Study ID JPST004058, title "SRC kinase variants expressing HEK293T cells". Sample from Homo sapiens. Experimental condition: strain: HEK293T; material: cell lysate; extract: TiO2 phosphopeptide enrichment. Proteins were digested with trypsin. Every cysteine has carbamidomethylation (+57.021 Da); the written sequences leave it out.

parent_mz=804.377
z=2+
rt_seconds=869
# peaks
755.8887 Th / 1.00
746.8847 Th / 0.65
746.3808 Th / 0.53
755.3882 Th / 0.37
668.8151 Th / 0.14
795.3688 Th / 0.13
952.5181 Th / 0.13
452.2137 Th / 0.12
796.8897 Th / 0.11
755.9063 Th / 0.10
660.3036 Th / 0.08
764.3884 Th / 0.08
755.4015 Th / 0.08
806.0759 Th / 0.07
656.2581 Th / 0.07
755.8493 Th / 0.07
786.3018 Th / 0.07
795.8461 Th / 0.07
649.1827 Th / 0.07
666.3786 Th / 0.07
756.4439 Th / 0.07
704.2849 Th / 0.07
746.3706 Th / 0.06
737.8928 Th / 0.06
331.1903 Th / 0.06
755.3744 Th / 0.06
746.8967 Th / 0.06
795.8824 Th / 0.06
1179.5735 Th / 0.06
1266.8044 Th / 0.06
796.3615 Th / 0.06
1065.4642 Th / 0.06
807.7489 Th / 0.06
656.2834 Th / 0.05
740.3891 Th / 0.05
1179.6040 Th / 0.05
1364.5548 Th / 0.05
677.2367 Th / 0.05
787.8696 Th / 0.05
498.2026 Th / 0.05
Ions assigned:
y(4): 498.20
y(6): 656.26
y(13)-17^2: 660.30
y(13)^2: 668.82
precursor-98^2: 755.39
precursor-18^2: 795.37
precursor-17^2: 795.85
y(11)-18: 1065.46
b(13)-98: 1179.57
Proposed peptide: AAERPGEAAVASS(+79.97)PSK (confidence 0.50); or AAERPGEAAVAS(+79.97)SPSK (confidence 0.10)
Same sequence; the site is what is uncertain.
Measured neutral mass: 1606.739 Da